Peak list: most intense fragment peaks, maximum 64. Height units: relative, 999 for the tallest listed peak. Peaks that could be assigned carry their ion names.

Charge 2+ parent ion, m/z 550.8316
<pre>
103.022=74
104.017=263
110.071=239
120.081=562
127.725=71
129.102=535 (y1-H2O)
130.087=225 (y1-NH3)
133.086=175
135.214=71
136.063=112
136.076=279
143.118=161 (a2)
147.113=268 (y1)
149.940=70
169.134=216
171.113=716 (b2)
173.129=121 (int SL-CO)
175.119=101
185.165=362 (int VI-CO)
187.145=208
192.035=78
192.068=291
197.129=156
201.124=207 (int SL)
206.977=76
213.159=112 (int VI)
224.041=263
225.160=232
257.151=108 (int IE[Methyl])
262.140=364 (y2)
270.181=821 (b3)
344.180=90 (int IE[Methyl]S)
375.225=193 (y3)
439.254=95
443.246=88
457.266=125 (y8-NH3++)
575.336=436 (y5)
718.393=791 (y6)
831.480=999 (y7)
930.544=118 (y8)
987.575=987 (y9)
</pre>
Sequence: IGVIE[Methyl]SLLDK (prob. 0.90)
Modified residues: methylation on E5
Elemental formula: C50H89N11O16
Precursor error: -0.2 ppm
Matched intensity: 68%
Backbone bonds with an ion: 8 of 9
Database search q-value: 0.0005
Protein match: Phosphoglycerate kinase (pgk, P40924)
Protein positions: 202-211
Taxon: Bacillus subtilis
Neutral mass: 1099.649 Da
Residues whose order the peaks leave open: S6-L7

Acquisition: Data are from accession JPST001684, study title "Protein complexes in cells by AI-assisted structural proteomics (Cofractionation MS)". Organism: Bacillus subtilis subsp. subtilis str. 168. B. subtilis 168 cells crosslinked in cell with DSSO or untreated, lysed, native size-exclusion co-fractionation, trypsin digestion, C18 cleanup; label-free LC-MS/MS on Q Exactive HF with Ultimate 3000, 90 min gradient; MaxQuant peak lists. Experimental condition: strain: 168. The enzyme used for digestion was trypsin.